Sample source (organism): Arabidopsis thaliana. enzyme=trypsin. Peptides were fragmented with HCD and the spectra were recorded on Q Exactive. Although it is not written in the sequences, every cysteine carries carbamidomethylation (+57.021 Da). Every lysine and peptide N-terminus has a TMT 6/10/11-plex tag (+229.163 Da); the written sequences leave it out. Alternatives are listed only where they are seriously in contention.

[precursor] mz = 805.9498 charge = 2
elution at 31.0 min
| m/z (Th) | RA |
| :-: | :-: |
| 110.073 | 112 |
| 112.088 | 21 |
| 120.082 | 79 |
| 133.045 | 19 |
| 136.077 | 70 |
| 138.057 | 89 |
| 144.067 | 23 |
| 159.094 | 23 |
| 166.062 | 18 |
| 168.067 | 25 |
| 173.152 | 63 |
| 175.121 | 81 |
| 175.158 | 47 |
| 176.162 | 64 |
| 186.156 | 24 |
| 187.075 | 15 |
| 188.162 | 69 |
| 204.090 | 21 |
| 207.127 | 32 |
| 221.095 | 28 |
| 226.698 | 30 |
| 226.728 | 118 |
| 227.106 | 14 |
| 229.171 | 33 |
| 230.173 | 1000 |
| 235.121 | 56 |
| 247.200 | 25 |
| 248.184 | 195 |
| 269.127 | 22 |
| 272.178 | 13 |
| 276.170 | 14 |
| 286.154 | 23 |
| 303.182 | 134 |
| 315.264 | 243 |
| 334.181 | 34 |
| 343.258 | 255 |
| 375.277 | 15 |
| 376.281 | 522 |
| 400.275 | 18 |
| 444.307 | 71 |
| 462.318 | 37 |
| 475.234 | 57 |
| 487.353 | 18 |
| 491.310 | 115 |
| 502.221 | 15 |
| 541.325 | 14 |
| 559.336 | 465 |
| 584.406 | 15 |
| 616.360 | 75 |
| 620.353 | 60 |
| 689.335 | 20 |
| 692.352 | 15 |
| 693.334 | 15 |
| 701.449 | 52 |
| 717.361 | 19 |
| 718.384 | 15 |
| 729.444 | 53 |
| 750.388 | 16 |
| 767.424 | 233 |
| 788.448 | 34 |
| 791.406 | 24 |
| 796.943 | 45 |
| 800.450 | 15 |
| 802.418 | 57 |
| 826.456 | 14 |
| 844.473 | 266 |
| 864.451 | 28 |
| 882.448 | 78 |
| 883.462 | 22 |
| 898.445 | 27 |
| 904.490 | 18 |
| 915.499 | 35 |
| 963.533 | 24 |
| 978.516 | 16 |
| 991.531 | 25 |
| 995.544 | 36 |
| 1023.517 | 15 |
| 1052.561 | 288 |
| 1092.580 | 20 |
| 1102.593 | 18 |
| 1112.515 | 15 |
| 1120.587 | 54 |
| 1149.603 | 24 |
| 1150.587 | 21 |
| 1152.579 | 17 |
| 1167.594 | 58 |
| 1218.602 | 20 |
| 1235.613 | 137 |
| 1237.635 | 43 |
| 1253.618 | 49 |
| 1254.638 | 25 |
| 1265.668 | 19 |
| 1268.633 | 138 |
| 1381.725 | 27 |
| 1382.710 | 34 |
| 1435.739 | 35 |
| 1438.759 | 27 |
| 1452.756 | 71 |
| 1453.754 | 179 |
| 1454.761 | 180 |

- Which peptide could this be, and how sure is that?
  #1 ITN(+0.98)GLDFEDK, 99%

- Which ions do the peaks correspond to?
  y1: 376.28
y2: 491.31
y3: 620.35
y4: 767.42
y5: 882.45
y6: 995.54
y7: 1052.56
y8: 1167.59
y9: 1268.63
b1: 343.26
b2: 444.31
b3: 559.34
b4: 616.36
b5: 729.44
b6: 844.47
b8: 1120.59
b9: 1235.61
y5-H2O: 864.45
y6-NH3: 978.52
b3-H2O: 541.33
b6-H2O: 826.46
b9-NH3: 1218.60
a1: 315.26
a5: 701.45
a8: 1092.58
p-H2O++: 796.94
Imm-F: 120.08
intact tag: 230.17
y5 isotope: 883.46

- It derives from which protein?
  Chlorophyll a-b binding protein CP26, chloroplastic (LHCB5, Q9XF89), residues 190 to 199 (shared; other genes: 2).

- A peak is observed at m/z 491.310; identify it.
  m/z 491.310 = y2; the last 2 residues (DK), charge 1+.

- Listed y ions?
  y1, y2, y3, y4, y5, y6, y7, y8 and y9.

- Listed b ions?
  b1, b2, b3, b4, b5, b6, b8 and b9.